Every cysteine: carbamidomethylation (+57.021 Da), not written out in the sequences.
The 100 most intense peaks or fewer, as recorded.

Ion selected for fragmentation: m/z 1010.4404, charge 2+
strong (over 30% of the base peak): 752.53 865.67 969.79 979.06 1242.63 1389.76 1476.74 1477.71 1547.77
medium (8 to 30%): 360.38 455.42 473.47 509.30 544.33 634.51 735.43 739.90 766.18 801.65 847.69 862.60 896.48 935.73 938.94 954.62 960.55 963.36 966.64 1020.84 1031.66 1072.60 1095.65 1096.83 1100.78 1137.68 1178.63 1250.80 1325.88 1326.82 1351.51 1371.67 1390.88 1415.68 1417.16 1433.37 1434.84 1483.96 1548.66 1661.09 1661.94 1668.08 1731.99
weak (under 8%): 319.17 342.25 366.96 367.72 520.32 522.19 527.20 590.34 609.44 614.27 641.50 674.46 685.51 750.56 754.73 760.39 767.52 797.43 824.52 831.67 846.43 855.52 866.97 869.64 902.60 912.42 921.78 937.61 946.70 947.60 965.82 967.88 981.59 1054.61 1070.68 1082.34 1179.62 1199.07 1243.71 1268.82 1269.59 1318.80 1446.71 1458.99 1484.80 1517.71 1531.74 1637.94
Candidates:
1) CQALASFM(ox)ETLM(ox)DEVSR	0.99
Mods: oxidation on M8 and oxidation on M12; Chemical formula: C82H134N22O31S3; Intensity explained: 51%; Cleavages seen: 11 of 16; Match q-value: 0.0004; Source protein: Period circadian protein (per, P07663); Location: 553-569; Taxon: Drosophila melanogaster; Measured neutral mass: 2018.866 Da
Interpreted peaks: y6 at 752.53, y7 +L at 865.67, y8 +T at 966.64, y9 +E at 1095.65, y10 +M(ox) at 1242.63, y11 +F at 1389.76, y12 +S at 1476.74, y13 +A at 1547.77, y14 +L at 1661.09, y15 +A at 1731.99, b3 +CQA at 360.38, b4 +L at 473.47, b5 +A at 544.33, b9 at 1054.61, b11 +TL at 1268.82, b12 +M(ox) at 1415.68, y6-NH3 at 735.43, y7-H2O at 847.69, y11-H2O at 1371.67, b3-H2O at 342.25, b4-H2O at 455.42, b7-H2O at 760.39, b10-H2O at 1137.68, b11-H2O at 1250.80, a7 at 750.56, y9 M+1 at 1096.83, y10 M+1 at 1243.71, y11 M+1 at 1390.88, y12 M+1 at 1477.71, y13 M+1 at 1548.66, y14 M+1 at 1661.94

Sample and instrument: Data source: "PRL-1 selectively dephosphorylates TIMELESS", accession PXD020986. Material from Drosophila melanogaster was analysed. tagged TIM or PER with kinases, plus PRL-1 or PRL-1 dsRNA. Sample conditions: strain: S2; material: cells, immunoprecipitated gel band. Protease for the digest: trypsin. Acquisition details: instrument LTQ Orbitrap Elite, fragmentation CID. Expect fragment mass errors of up to 0.5 m/z.